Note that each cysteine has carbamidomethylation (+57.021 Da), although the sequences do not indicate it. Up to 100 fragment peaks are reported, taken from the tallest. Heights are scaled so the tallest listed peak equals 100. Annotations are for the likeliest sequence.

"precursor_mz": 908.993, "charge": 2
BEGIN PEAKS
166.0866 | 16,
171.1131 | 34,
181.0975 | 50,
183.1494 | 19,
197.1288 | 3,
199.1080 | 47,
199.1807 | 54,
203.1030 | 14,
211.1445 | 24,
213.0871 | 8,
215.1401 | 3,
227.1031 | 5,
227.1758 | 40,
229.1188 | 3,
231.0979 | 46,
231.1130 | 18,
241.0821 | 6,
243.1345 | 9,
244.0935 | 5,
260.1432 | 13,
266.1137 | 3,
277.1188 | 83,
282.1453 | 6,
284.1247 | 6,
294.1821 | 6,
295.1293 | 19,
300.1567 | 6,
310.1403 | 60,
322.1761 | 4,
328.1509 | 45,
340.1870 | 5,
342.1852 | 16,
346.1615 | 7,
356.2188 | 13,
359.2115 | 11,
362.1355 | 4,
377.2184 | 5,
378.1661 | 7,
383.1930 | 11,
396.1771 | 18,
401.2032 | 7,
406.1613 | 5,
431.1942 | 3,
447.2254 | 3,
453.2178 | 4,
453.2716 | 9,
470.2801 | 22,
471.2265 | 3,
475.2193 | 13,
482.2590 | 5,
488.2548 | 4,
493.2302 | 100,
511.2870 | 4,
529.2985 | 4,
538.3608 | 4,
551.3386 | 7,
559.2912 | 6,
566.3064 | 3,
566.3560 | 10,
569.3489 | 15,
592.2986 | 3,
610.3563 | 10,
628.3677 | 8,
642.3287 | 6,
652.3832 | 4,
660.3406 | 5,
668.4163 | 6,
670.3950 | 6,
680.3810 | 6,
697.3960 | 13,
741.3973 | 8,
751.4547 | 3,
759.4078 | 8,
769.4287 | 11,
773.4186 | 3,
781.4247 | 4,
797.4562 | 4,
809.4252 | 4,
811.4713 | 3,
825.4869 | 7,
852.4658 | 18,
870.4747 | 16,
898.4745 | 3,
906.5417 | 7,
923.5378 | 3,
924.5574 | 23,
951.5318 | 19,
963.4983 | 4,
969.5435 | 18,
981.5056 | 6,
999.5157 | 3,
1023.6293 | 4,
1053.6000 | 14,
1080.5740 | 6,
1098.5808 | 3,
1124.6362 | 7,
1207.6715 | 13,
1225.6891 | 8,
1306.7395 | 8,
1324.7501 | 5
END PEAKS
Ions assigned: y1+ +F (166.0866), y2+ +E (295.1293), y3+ +T (396.1771), y4+ +P (493.2302), y5+ +V (592.2986), b2+ +LL (227.1758), b3+ +E (356.2188), b4+ +P (453.2716), b5+ +I (566.3560), b6+ +M (697.3960), b7+ +K (825.4869), b8+ +V (924.5574), b9+ +E (1053.6000), b10+ +A (1124.6362), b11+ +T (1225.6891), b12+ +V (1324.7501), y2-H2O+ (277.1188), y3-H2O+ (378.1661), y4-H2O+ (475.2193), b8-H2O+ (906.5417), b11-H2O+ (1207.6715), b12-H2O+ (1306.7395), a2+ (199.1807), a5+ (538.3608), internal VEA-H2O (282.1453), internal VEA (300.1567), internal PTE-H2O (310.1403), internal LEP-H2O (322.1761), internal PTE (328.1509), internal LEP (340.1870), internal PIM (342.1852), internal MKV (359.2115), internal VEAT (401.2032), internal PIMK (470.2801), internal EPIM (471.2265), internal MKVE (488.2548), internal PIMKV (569.3489)
Peptide call: LLEPIMKVEATVPTEF
Confidence in the match: secure, 99%
Next best: none found
Elemental formula: C84H137N17O25S
Monoisotopic mass: 1815.9692 Da
Backbone bonds with an ion: 14 of 15
Organism: Caenorhabditis elegans
Measured neutral mass: 1815.971 Da
Order not shown by the fragments: none

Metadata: organism=Caenorhabditis elegans. Sample details: strain: syp-4::ha(ie29); gfp::cosa-1(meIs8); genotype: HA-tagged SYP-4, GFP-tagged COSA-1; material: meiotic nuclei from germline; time: young adult (48 hours after L1); medium: peptone-enriched nematode growth medium with E. coli OP50; treatment: bait: anti-HA antibody (SYP-4::HA); extract: anti-HA immunoprecipitation, in-gel digestion. enzyme=chymotrypsin.